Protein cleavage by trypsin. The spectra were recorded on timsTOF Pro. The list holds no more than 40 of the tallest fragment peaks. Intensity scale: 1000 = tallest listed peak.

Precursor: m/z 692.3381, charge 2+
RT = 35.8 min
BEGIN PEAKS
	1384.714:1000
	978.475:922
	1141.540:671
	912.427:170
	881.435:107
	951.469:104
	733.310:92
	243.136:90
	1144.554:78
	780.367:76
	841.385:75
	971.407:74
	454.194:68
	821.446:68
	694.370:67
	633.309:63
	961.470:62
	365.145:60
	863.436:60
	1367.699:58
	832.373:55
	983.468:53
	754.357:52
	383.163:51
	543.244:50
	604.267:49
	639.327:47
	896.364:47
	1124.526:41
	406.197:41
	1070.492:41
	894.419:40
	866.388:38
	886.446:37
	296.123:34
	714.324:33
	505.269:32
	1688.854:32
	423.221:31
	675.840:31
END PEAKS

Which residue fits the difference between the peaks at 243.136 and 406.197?
Observed difference: 163.061. Matching residue: tyrosine (Y). Residue mass: 163.063.

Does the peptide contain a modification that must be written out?
No reportable modification.

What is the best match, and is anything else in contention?
LEYPTFEEEVK (high, 99%)

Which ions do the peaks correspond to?
- y8+, 978.475
- y9+, 1141.540
- y7+, 881.435
- b2+, 243.136
- y6+, 780.367
- y5+, 633.309
- y9-NH3+, 1124.526
- b3+, 406.197